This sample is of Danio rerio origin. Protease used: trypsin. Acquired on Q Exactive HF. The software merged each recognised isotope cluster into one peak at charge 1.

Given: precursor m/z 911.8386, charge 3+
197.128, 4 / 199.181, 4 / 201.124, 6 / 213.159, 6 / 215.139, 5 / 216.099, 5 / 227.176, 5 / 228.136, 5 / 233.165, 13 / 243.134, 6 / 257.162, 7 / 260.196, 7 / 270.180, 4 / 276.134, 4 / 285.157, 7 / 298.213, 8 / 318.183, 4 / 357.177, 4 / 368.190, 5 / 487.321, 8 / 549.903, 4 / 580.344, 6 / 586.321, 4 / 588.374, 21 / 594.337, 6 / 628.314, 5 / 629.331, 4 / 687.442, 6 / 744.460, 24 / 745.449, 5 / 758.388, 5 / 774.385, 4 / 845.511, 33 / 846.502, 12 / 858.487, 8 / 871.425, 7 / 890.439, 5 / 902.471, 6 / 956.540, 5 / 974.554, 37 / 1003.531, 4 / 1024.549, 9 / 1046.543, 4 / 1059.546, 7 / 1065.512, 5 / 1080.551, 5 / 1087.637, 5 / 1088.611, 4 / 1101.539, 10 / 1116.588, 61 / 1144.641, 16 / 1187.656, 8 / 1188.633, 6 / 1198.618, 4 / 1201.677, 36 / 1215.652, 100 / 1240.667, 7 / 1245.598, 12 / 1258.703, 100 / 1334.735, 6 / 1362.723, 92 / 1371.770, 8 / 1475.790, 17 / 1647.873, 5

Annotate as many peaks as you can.
y2+ +LK at 260.196 | y4+ +NL at 487.321 | y5+ +T at 588.374 | y6+ +V at 687.442 | y7+ +G at 744.460 | y8+ +T at 845.511 | y9+ +E at 974.554 | y10+ +L at 1087.637 | y12+ +GG at 1201.677 | y13+ +G at 1258.703 | y14+ +I at 1371.770 | b3+ +AIL at 298.213 | b7+ at 858.487 | b10+ +SNG at 1116.588 | b11+ +V at 1215.652 | b12+ +F at 1362.723 | b13+ +I at 1475.790 | y9-H2O+ at 956.540 | y20-NH3++ at 1003.531 | b11-NH3+ at 1198.618 | a11+ at 1187.656 | internal IL-CO at 199.181 | internal VT at 201.124 | internal LE-CO at 215.139 | internal TN at 216.099 | internal IL at 227.176 | internal NL at 228.136 | internal LE at 243.134 | internal IGGG at 285.157 | internal FIG at 318.183 | internal GGLE at 357.177

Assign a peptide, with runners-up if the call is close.
* AILLYHFSNGVFIGGGLETGVTNLLK - 0.99

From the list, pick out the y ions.
y2, y4, y5, y6, y7, y8, y9, y10, y12, y13 and y14.